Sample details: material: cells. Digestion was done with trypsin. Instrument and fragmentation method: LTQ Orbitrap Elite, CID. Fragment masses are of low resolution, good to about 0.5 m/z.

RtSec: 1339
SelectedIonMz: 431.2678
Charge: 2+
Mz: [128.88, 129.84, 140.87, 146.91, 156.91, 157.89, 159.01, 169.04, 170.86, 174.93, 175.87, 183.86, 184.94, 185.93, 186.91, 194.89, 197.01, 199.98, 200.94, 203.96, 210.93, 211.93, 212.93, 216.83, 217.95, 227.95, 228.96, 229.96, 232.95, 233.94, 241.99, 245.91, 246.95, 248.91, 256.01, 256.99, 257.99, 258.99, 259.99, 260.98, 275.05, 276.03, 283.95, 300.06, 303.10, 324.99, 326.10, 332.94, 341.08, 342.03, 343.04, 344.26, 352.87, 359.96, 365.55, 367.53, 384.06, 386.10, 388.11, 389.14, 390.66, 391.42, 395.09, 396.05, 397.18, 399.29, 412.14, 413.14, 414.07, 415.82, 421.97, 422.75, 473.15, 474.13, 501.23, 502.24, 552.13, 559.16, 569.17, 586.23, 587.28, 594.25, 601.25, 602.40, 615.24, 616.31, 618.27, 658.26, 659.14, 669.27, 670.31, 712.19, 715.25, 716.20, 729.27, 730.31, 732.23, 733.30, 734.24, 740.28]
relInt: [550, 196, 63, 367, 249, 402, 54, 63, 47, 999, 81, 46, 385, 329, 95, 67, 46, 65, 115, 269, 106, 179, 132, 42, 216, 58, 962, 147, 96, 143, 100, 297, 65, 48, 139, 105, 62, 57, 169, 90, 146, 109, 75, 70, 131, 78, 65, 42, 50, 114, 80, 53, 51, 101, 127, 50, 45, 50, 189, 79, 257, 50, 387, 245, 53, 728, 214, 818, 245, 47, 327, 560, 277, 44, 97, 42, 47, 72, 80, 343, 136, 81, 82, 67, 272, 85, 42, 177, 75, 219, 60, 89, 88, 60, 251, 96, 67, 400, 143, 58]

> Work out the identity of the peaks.
146.91 = y1 | 259.99 = b2 | 388.11 = b3 | 421.97 = p-H2O(2+) | 501.23 = b4 | 502.24 = b4+i | 715.25 = b6

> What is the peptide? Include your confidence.
MKKIDVK (very strong)

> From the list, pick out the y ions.
y1.

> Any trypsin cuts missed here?
Yes, 2: after K2 and K3.